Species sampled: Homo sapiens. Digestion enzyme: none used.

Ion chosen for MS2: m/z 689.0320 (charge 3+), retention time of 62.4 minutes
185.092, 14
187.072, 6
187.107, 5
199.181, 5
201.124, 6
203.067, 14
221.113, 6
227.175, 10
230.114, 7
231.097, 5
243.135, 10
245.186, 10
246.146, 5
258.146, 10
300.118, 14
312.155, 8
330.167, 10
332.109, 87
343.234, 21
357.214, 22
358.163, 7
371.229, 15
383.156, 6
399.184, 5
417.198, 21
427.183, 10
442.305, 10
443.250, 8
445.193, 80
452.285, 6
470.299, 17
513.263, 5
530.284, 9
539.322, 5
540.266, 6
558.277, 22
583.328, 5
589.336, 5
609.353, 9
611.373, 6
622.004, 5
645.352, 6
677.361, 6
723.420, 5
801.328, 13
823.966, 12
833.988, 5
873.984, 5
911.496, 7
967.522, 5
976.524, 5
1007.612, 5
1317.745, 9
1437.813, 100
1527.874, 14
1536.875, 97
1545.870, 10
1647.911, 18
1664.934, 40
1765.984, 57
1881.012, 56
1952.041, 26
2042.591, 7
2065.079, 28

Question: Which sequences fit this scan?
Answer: [+42.0106]-AADTQVSETLKRFAGKVTT
Certainty: confident, 99%

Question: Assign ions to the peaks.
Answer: y2 221.113; y9 1007.612; y11²⁺ 611.373; y13 1437.813; y14 1536.875; y15 1664.934; y16 1765.984; y16³⁺ 589.336; y17 1881.012; y18 1952.041; y18²⁺ 976.524; b2 185.092; b3 300.118; y15-NH3 1647.911; y15-H2O²⁺ 823.966; y18-H2O²⁺ 967.522; b4-H2O 383.156; internal AD 187.072; internal VS 187.107; internal VT 201.124; internal TQ 230.114; internal ET 231.097; internal TLK 343.234; internal VSET 417.198